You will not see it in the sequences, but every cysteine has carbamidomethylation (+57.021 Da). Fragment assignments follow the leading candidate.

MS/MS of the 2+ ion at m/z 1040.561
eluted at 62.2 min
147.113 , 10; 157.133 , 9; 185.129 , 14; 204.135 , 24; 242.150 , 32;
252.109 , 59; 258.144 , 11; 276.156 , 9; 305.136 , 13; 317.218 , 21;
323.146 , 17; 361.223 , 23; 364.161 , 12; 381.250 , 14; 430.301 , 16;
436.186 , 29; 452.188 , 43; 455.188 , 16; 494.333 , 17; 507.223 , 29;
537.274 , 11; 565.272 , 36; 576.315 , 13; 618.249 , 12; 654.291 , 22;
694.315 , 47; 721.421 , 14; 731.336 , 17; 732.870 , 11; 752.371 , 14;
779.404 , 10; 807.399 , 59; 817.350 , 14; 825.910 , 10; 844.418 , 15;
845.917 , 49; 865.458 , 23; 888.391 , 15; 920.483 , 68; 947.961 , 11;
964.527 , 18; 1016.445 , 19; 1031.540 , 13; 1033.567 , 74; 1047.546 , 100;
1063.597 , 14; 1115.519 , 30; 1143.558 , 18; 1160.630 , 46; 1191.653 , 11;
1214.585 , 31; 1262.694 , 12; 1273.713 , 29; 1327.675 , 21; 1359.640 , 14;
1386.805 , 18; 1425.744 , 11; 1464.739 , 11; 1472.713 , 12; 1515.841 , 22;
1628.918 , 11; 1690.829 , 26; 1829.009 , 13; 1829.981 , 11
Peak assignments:
147.113: y1
204.135: y2
252.109: b2
305.136: b3-H2O
317.218: y3
323.146: b3
430.301: y4
452.188: b4
455.188: int(PNDQ)
537.274: a5
565.272: b5
618.249: int(PNDQY)
694.315: b6
721.421: y6
731.336: int(PNDQYL)
779.404: a7
807.399: b7
825.910: b14(2+)
920.483: b8
1033.567: b9
1047.546: y9
1160.630: y10
1273.713: y11
1386.805: y12
1515.841: y13
1628.918: y14
1829.009: y16
Best match: HNAEIEIILPNDQYLLGK 99%
Modified residues: none | Share of listed intensity explained: 55% | Bonds covered: 13 of 17 | Protein: Apolipophorin (PSYICH_LOCUS3168, A0A9P0CET2) | Neutral mass: 2079.107 Da | Order not shown by the fragments: H1-N2, P10-D12, Q13-Y14

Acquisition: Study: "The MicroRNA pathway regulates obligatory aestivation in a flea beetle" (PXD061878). The origin of the sample is Psylliodes chrysocephalus. Sample details: material: whole body, adult females (pool of 4). Enzymatic digestion was performed using trypsin. Instrument: Q Exactive, HCD.